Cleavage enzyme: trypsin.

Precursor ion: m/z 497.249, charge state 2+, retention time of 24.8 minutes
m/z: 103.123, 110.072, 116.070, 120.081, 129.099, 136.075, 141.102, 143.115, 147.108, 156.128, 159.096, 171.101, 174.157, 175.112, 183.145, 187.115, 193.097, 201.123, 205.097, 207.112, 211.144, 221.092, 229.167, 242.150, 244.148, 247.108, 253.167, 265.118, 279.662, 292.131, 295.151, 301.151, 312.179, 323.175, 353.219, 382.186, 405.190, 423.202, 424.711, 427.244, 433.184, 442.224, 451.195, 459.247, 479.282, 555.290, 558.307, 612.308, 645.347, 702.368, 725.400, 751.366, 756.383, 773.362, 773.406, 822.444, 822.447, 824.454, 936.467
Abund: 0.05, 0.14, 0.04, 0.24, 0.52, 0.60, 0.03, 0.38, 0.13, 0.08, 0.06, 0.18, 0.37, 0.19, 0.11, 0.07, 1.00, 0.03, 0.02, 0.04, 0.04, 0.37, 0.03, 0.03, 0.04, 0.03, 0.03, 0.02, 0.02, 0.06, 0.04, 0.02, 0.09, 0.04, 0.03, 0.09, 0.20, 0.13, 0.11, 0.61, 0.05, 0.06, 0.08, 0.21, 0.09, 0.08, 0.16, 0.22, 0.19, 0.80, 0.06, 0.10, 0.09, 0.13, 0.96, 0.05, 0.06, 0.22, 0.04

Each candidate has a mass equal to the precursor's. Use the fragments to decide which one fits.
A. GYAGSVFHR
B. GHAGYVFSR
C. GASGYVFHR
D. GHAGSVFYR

A, that is, GYAGSVFHR.

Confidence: confident
Peak identities: 193.097 = a2, 773.406 = y7, 702.368 = y6, 136.075 = Y immonium, 221.092 = b2, 120.081 = F immonium, 459.247 = y3, 645.347 = y5, 558.307 = y4, 110.072 = H immonium, 312.179 = y2, 756.383 = y7-NH3, 442.224 = y3-NH3, 292.131 = b3, 323.175 = y5 2+, 936.467 = y8, 295.151 = y2-NH3, 279.662 = y4 2+